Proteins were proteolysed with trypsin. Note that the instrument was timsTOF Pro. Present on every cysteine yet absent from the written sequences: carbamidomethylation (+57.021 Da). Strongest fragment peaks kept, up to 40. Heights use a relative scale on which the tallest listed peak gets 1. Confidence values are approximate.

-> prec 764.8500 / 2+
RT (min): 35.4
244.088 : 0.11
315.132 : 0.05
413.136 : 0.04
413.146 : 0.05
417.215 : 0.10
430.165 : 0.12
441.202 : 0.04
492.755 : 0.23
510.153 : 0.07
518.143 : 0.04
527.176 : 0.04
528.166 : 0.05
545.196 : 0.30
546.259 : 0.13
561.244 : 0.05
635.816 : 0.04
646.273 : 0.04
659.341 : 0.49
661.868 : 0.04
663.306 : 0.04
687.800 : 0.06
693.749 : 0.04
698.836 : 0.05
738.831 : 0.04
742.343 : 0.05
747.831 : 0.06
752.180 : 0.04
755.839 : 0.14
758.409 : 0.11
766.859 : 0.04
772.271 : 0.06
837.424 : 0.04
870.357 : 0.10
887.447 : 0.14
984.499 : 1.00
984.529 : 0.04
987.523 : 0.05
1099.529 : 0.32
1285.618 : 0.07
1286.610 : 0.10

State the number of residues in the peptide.
Residue count: 12.

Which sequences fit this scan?
DQWDPEVIENQR
Estimated confidence: near certain

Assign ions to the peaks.
b2 244.088
b3-NH3 413.146
y3 417.215
b3 430.165
y8++ 492.755
b4-H2O 527.176
b4-NH3 528.166
b4 545.196
y4 546.259
y5 659.341
y11-NH3++ 698.836
prec-H2O++ 755.839
y6 758.409
b7 870.357
y7 887.447
y8 984.499
y9 1099.529
y10 1285.618

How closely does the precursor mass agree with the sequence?
The calculated m/z equals 764.8550; accordingly, the error equals -6.5 ppm.